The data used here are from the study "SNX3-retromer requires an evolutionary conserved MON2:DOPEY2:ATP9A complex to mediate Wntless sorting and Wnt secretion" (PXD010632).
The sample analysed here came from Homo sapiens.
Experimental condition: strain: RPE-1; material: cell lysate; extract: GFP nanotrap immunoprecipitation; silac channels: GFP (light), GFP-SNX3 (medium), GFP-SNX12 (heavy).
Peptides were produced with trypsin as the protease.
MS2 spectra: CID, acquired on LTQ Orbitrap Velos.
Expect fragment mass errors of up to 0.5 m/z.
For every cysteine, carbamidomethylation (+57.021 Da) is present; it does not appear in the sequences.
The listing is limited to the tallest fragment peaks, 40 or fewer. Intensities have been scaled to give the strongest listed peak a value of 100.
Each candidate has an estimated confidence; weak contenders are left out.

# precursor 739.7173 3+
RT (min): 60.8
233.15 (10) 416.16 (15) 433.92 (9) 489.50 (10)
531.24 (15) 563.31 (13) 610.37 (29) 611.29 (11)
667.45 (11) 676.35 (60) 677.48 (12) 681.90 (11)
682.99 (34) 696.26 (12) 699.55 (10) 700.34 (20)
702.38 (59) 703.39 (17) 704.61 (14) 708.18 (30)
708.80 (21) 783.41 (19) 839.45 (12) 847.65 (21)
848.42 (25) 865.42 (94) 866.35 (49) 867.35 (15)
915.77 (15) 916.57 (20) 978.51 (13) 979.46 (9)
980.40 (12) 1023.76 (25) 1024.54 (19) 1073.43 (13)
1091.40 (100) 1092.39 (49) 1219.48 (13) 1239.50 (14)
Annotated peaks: 531.24 is y4, 702.38 is y6 +GN, 865.42 is y7 +Y, 978.51 is y8 +I, 676.35 is y12^2, 783.41 is y14^2 +VD, 915.77 is y16^2 +K(+8.01)E, 980.40 is y17^2 +E, 1023.76 is y18^2 +S, 682.99 is y18^3, 1073.43 is y19^2 +V, 433.92 is b8^2, 1239.50 is b12, 667.45 is y12-H2O^2, 416.16 is y3-H2O or y11-H2O^3, 703.39 is y6 M+1, 979.46 is y8 M+1
Plausible peptides: {"AVSEK(+8.01)EVDSGNDIYGNPIK(+8.01)R(+10.01)": "very high, 99%"}
Modified residues: a heavy SILAC label on K5, a heavy SILAC label on K19 and a heavy SILAC label on R20 | Chemical formula: C75[13C]18H151N19[15N]8O34 | Share of listed intensity explained: 45% | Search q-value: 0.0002 | Species: Homo sapiens | Neutral mass: 2216.130 Da | Order not shown by the fragments: K5-E6, V7-D8, S9-D12, G15-N16, P17-R20